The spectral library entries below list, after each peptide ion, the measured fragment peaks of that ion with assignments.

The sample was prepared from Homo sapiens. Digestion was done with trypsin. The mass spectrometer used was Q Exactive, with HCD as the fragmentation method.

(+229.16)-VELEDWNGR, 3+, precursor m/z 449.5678
132.081:6,143.045:1,158.092:8 [y_1-NH3+],159.092:32 [immonium W]
170.060:5,175.119:13 [y_1+],176.159:4,187.087:2
188.160:1,215.114:2 [y_2-NH3+],227.066:2,230.170:25 [intact tag]
232.140:11 [y_2+],248.181:5,256.108:1,258.121:2 [y_4-NH3++]
274.118:8 [internal-DW-CO],284.103:5,301.129:1 [internal-WN],301.244:15 [a_1+]
302.113:4 [internal-DW],311.146:2,312.130:7,329.158:11 [y_3-NH3+]
329.238:33 [b_1+],346.183:26 [y_3+],357.151:2,361.027:2
363.025:5,367.139:1,376.275:4,387.398:2
430.286:18 [a_2+],457.278:2,458.281:100 [b_2+],458.328:1
498.209:4,515.239:1 [y_4-NH3+],525.360:4,532.263:31 [y_4+]
543.371:11 [a_3+],571.365:27 [b_3+],636.218:1,647.290:23 [y_5+]
672.411:4 [a_4+],682.386:1,700.407:6 [b_4+],745.558:1
758.320:8 [y_6-H2O+],776.328:2 [y_6+],779.404:1,797.421:2 [b_5-H2O+]
814.419:1,815.436:8 [b_5+],820.100:2,1280.266:1
Reliability: secure, 99%

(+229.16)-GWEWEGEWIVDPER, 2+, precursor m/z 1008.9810
120.081:3,136.076:2,138.055:4,158.092:4 [y_1-NH3+]
159.092:9 [immonium W],175.119:39 [y_1+],186.153:2,188.160:4
199.108:3 [internal-PE-CO],201.124:2,226.119:2,227.103:5 [internal-PE]
230.170:28 [intact tag],244.129:2,248.181:5,259.197:3 [a_1+]
269.124:3,271.176:2,273.213:3,287.135:3 [y_2-NH3+]
287.192:13 [b_1+],288.203:13,314.146:3,316.129:2 [internal-WE]
341.182:2,345.197:8,373.150:2 [internal-WEG],376.276:6
383.205:4 [y_3-H2O+],384.188:11 [y_3-NH3+],401.214:100 [y_3+],445.279:8 [a_2+]
473.270:6 [b_2+],499.216:2 [y_4-NH3+],573.320:3,574.319:7 [a_3+]
601.314:6,602.314:22 [b_3+],660.376:5,688.363:6
702.363:2,730.357:5,759.447:3,760.396:5 [a_4+]
788.393:8 [b_4+],801.394:5,872.432:6,889.442:4 [a_5+]
914.474:3 [y_7+],917.436:12 [b_5+],974.458:6 [b_6+],985.511:2
1075.506:6 [a_7+],1100.536:4 [y_9+],1103.501:18 [b_7+],1173.577:9
1229.578:2 [y_10+],1261.584:5 [a_8+],1289.579:8 [b_8+],1402.656:3 [b_9+]
1415.658:3 [y_11+],1616.759:10 [b_11+],1858.842:2,1859.829:4
Reliability: probable, 90%

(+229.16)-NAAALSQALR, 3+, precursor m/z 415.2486
120.081:11,136.076:2,156.113:4,157.108:2 [y_1-H2O+]
157.134:9 [internal-AL-CO],158.092:13 [y_1-NH3+],170.121:6,173.150:4
175.119:41 [y_1+],176.159:2,181.061:2,184.118:2
185.128:5 [internal-AL],188.159:4,199.108:2,216.098:14 [internal-SQ]
227.102:2,230.170:36 [intact tag],235.148:4,243.655:6
245.181:11,247.197:2,248.180:42,255.637:4
269.125:2 [internal-SQA-H2O],271.176:14 [y_2-NH3+],287.135:16 [internal-SQA],288.203:11 [y_2+]
308.176:2,316.218:4 [a_1+],324.873:2,342.214:7 [y_3-NH3+]
344.213:38 [b_1+],344.976:5,345.196:2,349.243:2
359.216:2,359.240:24 [y_3+],365.239:7,367.230:3
376.275:19,377.238:5,387.255:22 [a_2+],401.286:4
429.251:6,438.917:2,458.292:14 [a_3+],469.288:4 [y_4-H2O+]
470.271:13 [y_4-NH3+],485.284:2,486.287:100 [b_3+],489.360:6
529.330:13 [a_4+],539.294:1,556.319:7 [y_5-H2O+],557.325:88 [b_4+]
574.331:67 [y_5+],584.316:2,669.405:2 [y_6-H2O+],670.409:8 [b_5+]
675.488:2,687.414:11 [y_6+],739.428:1 [b_6-H2O+],758.452:8 [y_7+]
Reliability: secure, 99%

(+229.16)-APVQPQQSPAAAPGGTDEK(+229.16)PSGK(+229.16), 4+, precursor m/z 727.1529
141.102:8 [internal-PA-CO],169.097:15 [internal-PA],226.118:27 [internal-QP],230.170:47 [intact tag]
240.134:28 [internal-PAA],243.144:5,256.128:6 [internal-SPA],273.212:6 [a_1+]
283.176:6,297.682:10,301.207:30 [b_1+],311.172:9 [internal-PAAA]
325.186:8 [internal-PVQ],337.150:6,354.176:17 [internal-QPQ],361.710:6
376.275:16 [y_1+],398.259:6 [b_2+],441.208:10 [internal-PQQS],457.297:10
469.333:8 [a_3+],487.823:8 [y_5++],497.327:34 [b_3+],514.355:6
531.331:5,552.343:22 [y_6++],592.349:14,597.391:20 [a_4+]
601.813:36,617.381:40 [y_4+],624.384:7,625.386:100 [b_4+]
660.378:12 [y_8++],667.396:13,688.888:6 [y_9++],702.386:10
712.050:13,717.401:9 [y_10++],720.723:10,759.901:5
765.427:7,765.928:91 [y_11++],775.404:9,788.470:17
801.446:16 [y_12++],836.963:10 [y_13++],850.496:15 [b_6+],872.482:7 [y_14++]
914.477:13,921.010:20 [y_15++],964.526:6 [y_16++],970.984:8
975.004:6,976.550:18,978.557:9 [b_7+],1002.518:8
1011.020:25,1045.492:6,1065.587:11 [b_8+],1373.717:7
1375.742:5 [b_12+],1376.749:9,1530.860:15 [y_11+],2865.954:7
Reliability: secure, 99%